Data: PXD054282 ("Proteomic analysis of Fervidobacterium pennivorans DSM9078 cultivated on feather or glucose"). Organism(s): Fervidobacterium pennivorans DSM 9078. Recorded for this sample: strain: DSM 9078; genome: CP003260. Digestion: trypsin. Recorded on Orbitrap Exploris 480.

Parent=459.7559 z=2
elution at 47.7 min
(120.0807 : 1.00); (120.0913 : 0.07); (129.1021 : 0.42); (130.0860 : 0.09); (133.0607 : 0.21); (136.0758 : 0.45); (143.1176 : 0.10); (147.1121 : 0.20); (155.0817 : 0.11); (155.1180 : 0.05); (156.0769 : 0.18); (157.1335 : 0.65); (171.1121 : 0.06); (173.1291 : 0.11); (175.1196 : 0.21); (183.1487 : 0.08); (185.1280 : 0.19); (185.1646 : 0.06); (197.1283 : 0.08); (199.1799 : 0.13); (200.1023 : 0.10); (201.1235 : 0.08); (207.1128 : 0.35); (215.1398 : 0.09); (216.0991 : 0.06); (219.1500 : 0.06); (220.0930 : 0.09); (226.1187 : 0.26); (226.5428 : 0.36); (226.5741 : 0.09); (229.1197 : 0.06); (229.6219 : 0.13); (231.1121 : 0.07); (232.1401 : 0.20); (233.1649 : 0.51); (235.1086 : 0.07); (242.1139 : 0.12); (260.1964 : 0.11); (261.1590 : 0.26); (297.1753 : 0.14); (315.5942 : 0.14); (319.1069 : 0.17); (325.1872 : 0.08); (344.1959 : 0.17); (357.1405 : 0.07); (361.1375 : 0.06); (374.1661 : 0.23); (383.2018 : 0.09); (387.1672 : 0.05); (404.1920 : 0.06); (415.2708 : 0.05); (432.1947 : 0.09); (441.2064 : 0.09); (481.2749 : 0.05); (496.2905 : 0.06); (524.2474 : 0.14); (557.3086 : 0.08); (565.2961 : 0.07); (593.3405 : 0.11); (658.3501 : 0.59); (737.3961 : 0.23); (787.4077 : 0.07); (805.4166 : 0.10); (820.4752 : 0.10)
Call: LFTVPEGR (high)
PTMs: none
Matched intensity: 32%
Bonds covered: 6 of 7
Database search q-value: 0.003
From protein: pullulanase (Ferpe_1793, H9UEA3)
Position in protein: 432-439
Organism: Fervidobacterium pennivorans
Neutral mass: 917.497 Da
Peak assignments: imm. F (120.0807) | y1 (175.1196) | y4++ (229.6219) | y2 (232.1401) | a2 (233.1649) | b2 (261.1590) | b3-H2O (344.1959) | y4-NH3 (441.2064) | y5 (557.3086) | y6 (658.3501) | y7-H2O (787.4077) | y7 (805.4166)